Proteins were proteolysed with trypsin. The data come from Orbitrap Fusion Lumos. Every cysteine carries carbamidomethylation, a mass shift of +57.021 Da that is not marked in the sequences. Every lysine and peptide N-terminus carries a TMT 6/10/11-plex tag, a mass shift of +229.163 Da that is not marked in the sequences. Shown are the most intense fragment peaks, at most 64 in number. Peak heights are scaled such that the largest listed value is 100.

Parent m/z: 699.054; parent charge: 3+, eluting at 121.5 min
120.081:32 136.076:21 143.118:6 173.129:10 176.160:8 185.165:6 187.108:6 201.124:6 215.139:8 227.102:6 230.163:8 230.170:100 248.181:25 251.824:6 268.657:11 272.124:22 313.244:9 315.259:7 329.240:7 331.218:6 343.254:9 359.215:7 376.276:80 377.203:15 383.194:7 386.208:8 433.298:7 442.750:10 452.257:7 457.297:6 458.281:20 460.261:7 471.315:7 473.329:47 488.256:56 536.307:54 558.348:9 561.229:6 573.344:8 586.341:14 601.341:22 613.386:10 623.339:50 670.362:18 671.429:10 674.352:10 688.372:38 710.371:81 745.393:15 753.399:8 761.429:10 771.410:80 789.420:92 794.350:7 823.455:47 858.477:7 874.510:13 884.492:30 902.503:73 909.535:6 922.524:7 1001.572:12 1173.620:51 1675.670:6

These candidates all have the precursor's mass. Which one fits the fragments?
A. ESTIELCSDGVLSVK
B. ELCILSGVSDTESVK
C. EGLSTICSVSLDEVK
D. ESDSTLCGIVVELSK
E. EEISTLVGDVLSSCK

E, peptide EEISTLVGDVLSSCK.

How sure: 0.99
Matched peaks: 230.170 = intact tag, 789.420 = b(5)+, 710.371 = y(4)+, 376.276 = y(1)+, 771.410 = b(5)-H2O+, 902.503 = b(6)+, 488.256 = b(2)+, 536.307 = y(2)+, 1173.620 = b(9)+, 623.339 = y(3)+, 823.455 = y(5)+, 688.372 = b(4)+, 884.492 = b(6)-H2O+, 601.341 = b(3)+, 272.124 = int. VGD, 670.362 = b(4)-H2O+, 874.510 = a(6)+, 1001.572 = b(7)+, 268.657 = y(2)++, 761.429 = a(5)+, 173.129 = int. IS-CO, 573.344 = a(3)+, 215.139 = int. TL, 359.215 = b(1)+, 460.261 = a(2)+, 922.524 = y(6)+, 201.124 = int. IS, 331.218 = a(1)+